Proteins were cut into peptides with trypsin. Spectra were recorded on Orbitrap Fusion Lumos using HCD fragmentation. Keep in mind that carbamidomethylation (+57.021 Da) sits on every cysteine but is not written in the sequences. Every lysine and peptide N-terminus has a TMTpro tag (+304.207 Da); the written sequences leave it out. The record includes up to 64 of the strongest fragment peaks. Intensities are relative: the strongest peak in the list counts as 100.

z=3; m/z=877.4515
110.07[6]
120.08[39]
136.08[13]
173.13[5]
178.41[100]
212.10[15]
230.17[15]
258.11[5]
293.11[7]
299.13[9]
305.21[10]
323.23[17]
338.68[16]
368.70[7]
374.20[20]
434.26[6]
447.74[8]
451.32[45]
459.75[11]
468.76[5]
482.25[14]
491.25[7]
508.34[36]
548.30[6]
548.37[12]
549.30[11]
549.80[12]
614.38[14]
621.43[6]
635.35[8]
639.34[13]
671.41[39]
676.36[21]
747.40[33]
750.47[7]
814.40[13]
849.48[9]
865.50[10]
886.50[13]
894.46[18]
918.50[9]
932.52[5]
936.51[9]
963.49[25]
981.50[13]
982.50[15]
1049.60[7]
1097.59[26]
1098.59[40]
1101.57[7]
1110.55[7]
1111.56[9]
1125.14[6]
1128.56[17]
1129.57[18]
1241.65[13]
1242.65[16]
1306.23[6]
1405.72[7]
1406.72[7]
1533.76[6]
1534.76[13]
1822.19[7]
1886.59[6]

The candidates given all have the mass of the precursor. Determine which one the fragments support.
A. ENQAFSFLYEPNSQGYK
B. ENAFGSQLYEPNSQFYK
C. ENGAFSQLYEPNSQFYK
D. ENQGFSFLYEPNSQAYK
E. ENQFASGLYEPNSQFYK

Candidate A. A count of matched b and y ions gives 15 for A, 4 for B, 5 for C, 5 for D and 7 for E.

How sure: 99%
What each peak is: imm F at 120.08 | imm Y at 136.08 | internal-PNS at 299.13 | whole tag at 305.21 | b1 at 434.26 | y1 at 451.32 | b2 at 548.30 | y7^2+ at 549.30 | y7^2+ isotope at 549.80 | y2 at 614.38 | y3 at 671.41 | b3 at 676.36 | b4 at 747.40 | y5 at 886.50 | b5 at 894.46 | b6-H2O at 963.49 | b6 at 981.50 | b6 isotope at 982.50 | y7 at 1097.59 | b7-H2O at 1110.55 | b7-H2O isotope at 1111.56 | b7 at 1128.56 | b7 isotope at 1129.57 | b8 at 1241.65 | b8 isotope at 1242.65 | b10 at 1533.76